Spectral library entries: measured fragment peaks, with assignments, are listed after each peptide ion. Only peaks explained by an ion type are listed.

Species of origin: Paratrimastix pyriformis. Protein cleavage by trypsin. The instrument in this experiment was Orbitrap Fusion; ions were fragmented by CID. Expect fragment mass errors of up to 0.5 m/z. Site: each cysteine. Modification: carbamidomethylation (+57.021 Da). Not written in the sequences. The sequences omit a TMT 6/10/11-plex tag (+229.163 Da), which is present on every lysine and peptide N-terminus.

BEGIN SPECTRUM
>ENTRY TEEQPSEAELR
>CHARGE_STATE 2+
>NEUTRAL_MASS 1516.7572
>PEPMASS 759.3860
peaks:
288.27 | 63 [y2]
331.34 | 20 [b1]
460.24 | 35 [b2]
488.31 | 46 [y4]
589.29 | 57 [b3]
689.32 | 19 [a4]
717.48 | 100 [b4]
801.52 | 46 [y7]
929.42 | 25 [y8]
1030.58 | 22 [b7]
1058.49 | 14 [y9]
1230.72 | 40 [b9]
END SPECTRUM
Estimated confidence: almost certain

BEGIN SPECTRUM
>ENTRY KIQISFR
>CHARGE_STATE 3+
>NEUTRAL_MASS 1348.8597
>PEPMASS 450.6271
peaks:
175.20 | 28 [y1]
350.69 | 48 [b2++]
414.82 | 68 [b3++]
444.69 | 78 [prec-H2O+++]
471.39 | 51 [b4++]
505.92 | 40 [b5-H2O++]
514.83 | 100 [b5++]
522.29 | 19 [y4]
579.37 | 47 [b6-H2O++]
588.51 | 39 [b6++]
END SPECTRUM
Estimated confidence: almost certain

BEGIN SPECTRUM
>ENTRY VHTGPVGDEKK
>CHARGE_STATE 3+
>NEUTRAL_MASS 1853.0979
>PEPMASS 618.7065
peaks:
301.31 | 13 [a1]
329.34 | 24 [b1]
367.34 | 15 [y2++]
376.36 | 7 [y1]
431.84 | 100 [y3++]
466.33 | 14 [b2]
489.26 | 5 [y4++]
517.82 | 12 [y5++]
561.24 | 5 [b9++]
567.31 | 26 [b3 or y6++]
612.68 | 32 [prec-H2O+++]
644.47 | 45 [y8++]
695.04 | 48 [y9++]
740.01 | 7 [b10++]
754.55 | 17 [y10-H2O++]
763.53 | 89 [y10++]
820.46 | 5 [b6]
862.63 | 5 [y3]
992.56 | 35 [b8]
1034.67 | 5 [y5]
END SPECTRUM
Estimated confidence: almost certain

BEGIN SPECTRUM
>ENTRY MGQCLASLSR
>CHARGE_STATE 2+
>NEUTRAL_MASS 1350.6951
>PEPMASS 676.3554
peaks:
361.27 | 16 [b1]
533.47 | 12 [y5]
546.27 | 20 [b3]
667.51 | 100 [prec-H2O++]
706.21 | 24 [b4]
806.49 | 15 [y7]
819.27 | 21 [b5]
890.48 | 30 [b6]
959.45 | 11 [b7-H2O]
977.45 | 17 [b7]
991.53 | 46 [y9]
1090.60 | 12 [b8]
1177.72 | 19 [b9]
END SPECTRUM
Estimated confidence: almost certain

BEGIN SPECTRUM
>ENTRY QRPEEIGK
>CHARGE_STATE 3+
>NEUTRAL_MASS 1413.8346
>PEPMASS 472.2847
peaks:
257.78 | 18 [b2++]
370.81 | 46 [b4++]
376.45 | 16 [y1]
433.38 | 100 [y2]
434.38 | 11 [y2 13C]
435.37 | 66 [b5++]
451.44 | 22 [y6++]
466.65 | 36 [prec-H2O+++]
497.30 | 24 [b2-NH3]
514.33 | 10 [b2]
529.23 | 41 [y7++]
546.37 | 51 [y3]
547.43 | 11 [y3 13C]
593.33 | 34 [b3-H2O]
675.40 | 26 [y4]
901.51 | 12 [y6]
END SPECTRUM
Estimated confidence: almost certain

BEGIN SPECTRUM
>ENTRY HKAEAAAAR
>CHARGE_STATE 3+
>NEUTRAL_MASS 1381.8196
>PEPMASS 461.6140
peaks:
175.22 | 16 [y1]
230.36 | 18 [y5++]
363.01 | 25 [b2++]
367.19 | 14 [b1]
455.69 | 22 [prec-H2O+++]
498.54 | 17 [b5++]
508.90 | 34 [y8++]
533.89 | 43 [b6++]
569.51 | 100 [b7++]
588.21 | 5 [y6]
605.11 | 76 [b8++]
659.33 | 10 [y7]
END SPECTRUM
Estimated confidence: almost certain